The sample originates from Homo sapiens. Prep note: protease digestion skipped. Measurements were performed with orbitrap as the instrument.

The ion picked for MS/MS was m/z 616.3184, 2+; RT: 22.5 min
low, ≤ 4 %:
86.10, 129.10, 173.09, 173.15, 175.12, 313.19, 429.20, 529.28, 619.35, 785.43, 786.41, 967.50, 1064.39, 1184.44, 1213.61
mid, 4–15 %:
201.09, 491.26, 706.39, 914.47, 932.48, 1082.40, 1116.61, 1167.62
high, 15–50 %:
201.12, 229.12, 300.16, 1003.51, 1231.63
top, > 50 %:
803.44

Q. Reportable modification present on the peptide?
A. No, none to report.

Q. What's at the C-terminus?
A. R, arginine.

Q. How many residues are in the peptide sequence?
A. The peptide is 11 residues long.

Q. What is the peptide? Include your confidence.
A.
- DLAEPSKSQTR (0.99)

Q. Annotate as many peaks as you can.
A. 86.10 = imm(L/I); 173.09 = int(AE-CO); 175.12 = y1; 201.09 = int(AE); 201.12 = a2; 229.12 = b2; 300.16 = b3; 313.19 = int(PSK); 429.20 = b4; 491.26 = y4; 619.35 = y5; 706.39 = y6; 785.43 = y7-H2O; 786.41 = y7-NH3; 803.44 = y7; 914.47 = y8-H2O; 932.48 = y8; 1003.51 = y9; 1116.61 = y10; 1231.63 = precursor

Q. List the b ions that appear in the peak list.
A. b2, b3 and b4.

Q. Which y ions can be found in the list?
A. y1, y4, y5, y6, y7, y8, y9 and y10.